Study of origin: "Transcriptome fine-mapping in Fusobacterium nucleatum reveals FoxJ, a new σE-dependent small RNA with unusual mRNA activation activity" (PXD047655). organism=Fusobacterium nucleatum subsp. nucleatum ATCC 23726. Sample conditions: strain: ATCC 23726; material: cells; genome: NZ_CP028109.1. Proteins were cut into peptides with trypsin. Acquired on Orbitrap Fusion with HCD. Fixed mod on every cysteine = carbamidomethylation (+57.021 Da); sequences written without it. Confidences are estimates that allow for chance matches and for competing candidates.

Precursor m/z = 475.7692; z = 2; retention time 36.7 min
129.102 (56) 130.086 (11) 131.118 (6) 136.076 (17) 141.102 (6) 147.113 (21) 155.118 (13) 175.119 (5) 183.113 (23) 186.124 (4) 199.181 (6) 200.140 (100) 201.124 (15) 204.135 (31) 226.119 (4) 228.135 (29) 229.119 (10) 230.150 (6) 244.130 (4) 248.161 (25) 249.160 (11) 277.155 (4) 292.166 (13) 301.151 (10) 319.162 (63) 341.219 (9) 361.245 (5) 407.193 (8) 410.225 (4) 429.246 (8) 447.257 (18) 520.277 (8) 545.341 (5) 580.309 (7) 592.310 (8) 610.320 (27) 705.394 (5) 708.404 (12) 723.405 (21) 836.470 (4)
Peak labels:
  147.113 y1
  204.135 y2
  319.162 y3
  447.257 y4
  610.320 y5
  723.405 y6
  228.135 b2
  341.219 b3
  129.102 y1-H2O
  130.086 y1-NH3
  186.124 y2-H2O
  301.151 y3-H2O
  429.246 y4-H2O
  200.140 a2
  244.130 internal-KN[Deamidated]
  249.160 internal-IY-CO
  277.155 internal-IY
  292.166 internal-YK
  407.193 internal-YKN[Deamidated]
  520.277 internal-IYKN[Deamidated]
  136.076 Imm-Y
Top candidate: NLIYKN[Deamidated]GK
Confidence: 0.99
Runners-up: none
Modified residues: deamidation on N6
Explained intensity: 74%
Bond coverage: 6 of 7
From protein: phosphoribosylglycinamide formyltransferase 1 (purN, D5RFG8)
Location: 188-195
Species: Fusobacterium nucleatum
Observed mass: 949.524 Da